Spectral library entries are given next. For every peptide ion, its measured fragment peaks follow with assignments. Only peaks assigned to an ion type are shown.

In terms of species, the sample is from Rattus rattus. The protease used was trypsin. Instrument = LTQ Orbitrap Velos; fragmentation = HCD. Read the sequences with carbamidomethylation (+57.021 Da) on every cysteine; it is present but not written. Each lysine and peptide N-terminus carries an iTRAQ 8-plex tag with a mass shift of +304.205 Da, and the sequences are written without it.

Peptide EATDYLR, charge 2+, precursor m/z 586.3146
mz=112.087 int=8 R-NH3 immonium
mz=136.076 int=100 Y immonium
mz=158.092 int=26 y1-NH3
mz=175.119 int=83 y1
mz=270.109 int=11 internal-ATD-H2O
mz=271.177 int=15 y2-NH3
mz=288.120 int=7 internal-ATD
mz=288.203 int=7 y2
mz=434.251 int=27 b1
mz=451.267 int=28 y3
mz=505.290 int=7 b2
mz=721.363 int=8 b4
Estimated confidence: 99%

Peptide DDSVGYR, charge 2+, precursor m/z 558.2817
mz=112.087 int=11 R-NH3 immonium
mz=136.076 int=100 Y immonium
mz=157.098 int=7 internal-VG
mz=158.093 int=49 y1-NH3
mz=159.112 int=18 internal-SV-CO
mz=175.119 int=68 y1
mz=187.108 int=8 internal-SV
mz=193.097 int=64 internal-GY-CO
mz=203.067 int=9 internal-DS
mz=221.092 int=13 internal-GY
mz=244.129 int=9 internal-SVG
mz=321.156 int=17 y2-NH3
mz=378.177 int=21 y3-NH3
mz=395.204 int=12 y3
mz=420.237 int=32 b1
mz=535.263 int=43 b2
mz=581.304 int=25 y5
mz=594.302 int=7 a3
mz=604.286 int=11 b3-H2O
mz=622.296 int=17 b3
mz=696.332 int=7 y6
Estimated confidence: 99%

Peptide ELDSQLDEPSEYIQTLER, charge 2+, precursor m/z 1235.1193
mz=136.076 int=7 Y immonium
mz=158.092 int=8 y1-NH3
mz=175.119 int=39 y1
mz=296.125 int=15 internal-EPS-H2O
mz=304.162 int=5 y2
mz=314.134 int=15 internal-EPS
mz=380.144 int=9 internal-SEY
mz=406.256 int=14 a1
mz=417.247 int=7 y3
mz=434.251 int=100 b1
mz=477.198 int=15 internal-PSEY
mz=518.292 int=7 y4
mz=519.343 int=8 a2
mz=547.335 int=19 b2
mz=662.362 int=42 b3
mz=749.400 int=8 b4
mz=877.455 int=11 b5
mz=922.495 int=9 y7
Estimated confidence: 99%